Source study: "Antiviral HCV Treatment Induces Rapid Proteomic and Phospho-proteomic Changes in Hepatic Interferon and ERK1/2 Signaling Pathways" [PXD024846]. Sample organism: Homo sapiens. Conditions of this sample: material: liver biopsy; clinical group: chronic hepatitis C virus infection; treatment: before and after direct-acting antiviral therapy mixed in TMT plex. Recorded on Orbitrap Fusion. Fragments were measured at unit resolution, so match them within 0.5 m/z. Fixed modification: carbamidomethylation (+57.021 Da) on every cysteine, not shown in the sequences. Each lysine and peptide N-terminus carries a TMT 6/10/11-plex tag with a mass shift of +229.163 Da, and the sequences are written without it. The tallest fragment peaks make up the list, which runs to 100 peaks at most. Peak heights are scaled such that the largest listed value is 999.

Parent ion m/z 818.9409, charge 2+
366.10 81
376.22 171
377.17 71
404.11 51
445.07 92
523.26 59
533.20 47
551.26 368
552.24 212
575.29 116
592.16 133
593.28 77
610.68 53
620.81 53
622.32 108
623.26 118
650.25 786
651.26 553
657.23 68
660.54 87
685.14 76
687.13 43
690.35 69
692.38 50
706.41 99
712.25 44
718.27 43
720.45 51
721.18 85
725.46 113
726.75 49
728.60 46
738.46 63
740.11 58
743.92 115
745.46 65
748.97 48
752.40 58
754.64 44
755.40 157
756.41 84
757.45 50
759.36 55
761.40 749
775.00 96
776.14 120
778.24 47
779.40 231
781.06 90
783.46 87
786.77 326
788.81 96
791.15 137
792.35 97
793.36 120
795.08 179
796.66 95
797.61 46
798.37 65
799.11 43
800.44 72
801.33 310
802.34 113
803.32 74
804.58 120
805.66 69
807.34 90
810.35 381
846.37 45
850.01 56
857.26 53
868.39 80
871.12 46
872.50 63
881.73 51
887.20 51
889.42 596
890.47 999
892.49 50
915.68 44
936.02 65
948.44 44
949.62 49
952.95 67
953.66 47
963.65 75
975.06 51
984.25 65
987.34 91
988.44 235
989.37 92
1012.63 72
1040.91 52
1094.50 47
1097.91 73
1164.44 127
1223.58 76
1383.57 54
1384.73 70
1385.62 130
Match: SSFVPSLFS(ph)K
Probability: 0.95
Molecular formula: C68[13C]8H120N13[15N]2O22P
Calculated mass: 1635.8679 Da
Error: -0.4 ppm
Share of listed intensity explained: 35%
Protein's organism: Homo sapiens
Neutral mass: 1635.867 Da
Order taken from the database: S1-S2, S6-L7, S9-K10
Fragment assignments: 376.22 is y1 or a2, 404.11 is b2, 523.26 is a3, 533.20 is b3-18, 551.26 is b3, 592.16 is y3-98, 622.32 is a4, 650.25 is b4, 690.35 is y3, 810.35 is precursor-18(2+), 872.50 is y5-18, 889.42 is y6-98, 890.47 is y5, 987.34 is y6, 988.44 is y7-98, 989.37 is y7-98+i, 1094.50 is b8